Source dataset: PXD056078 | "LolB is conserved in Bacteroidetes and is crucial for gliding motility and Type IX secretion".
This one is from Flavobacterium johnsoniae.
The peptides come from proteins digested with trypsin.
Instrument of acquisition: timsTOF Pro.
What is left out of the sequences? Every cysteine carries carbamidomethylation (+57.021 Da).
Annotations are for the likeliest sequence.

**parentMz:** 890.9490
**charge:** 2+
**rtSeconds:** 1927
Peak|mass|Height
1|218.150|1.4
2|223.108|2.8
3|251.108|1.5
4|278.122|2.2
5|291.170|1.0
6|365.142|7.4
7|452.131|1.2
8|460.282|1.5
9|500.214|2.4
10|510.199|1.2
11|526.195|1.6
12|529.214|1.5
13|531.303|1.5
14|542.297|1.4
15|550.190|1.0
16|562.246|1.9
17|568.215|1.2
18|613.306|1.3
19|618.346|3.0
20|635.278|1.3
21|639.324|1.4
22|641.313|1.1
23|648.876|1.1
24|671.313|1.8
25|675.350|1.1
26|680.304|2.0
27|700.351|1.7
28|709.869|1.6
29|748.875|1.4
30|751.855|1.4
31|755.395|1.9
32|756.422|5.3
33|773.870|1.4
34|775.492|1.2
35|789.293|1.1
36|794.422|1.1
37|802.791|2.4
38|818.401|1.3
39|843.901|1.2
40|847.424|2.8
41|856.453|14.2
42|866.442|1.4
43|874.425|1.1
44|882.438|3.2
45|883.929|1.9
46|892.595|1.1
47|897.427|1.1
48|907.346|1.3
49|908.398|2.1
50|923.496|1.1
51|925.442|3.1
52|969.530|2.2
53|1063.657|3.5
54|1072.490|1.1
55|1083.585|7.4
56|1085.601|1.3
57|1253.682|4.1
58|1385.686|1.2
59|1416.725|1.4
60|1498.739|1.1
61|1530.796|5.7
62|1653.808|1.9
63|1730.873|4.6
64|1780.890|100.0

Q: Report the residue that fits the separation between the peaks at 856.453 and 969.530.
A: Observed 113.077, residue mass 113.084, matched to leucine or isoleucine (L/I).

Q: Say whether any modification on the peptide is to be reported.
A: No, there is none to report.

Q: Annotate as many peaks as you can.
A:
y2 +AK 218.150
y4 +EL 460.282
y6 +SA 618.346
y7 +H 755.395
y8 +T 856.453
y9 +I 969.530
y10 +N 1083.585
y10²⁺ 542.297
y12 +GL 1253.682
y13 +Y 1416.725
y14 +N 1530.796
y15²⁺ +Y 847.424
b3 +SYN 365.142
b8 925.442
y13-NH3²⁺ 700.351
b4-H2O 510.199
b5-NH3 568.215
b6-H2O 680.304
b8-NH3 908.398
b14-NH3²⁺ 773.870
a2 223.108
parent-NH3²⁺ 882.438
parent 1780.890

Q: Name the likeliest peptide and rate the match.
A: SYNYGLNITHSAELAK (0.99)

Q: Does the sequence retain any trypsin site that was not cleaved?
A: Count: 0.

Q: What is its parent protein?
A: Outer membrane receptor proteins, mostly Fe transport (SAMN05444388_101419, A0A1M5GHQ6), residues 562 to 577; number of other genes with the same peptide: 1.

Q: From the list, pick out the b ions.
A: b3 and b8.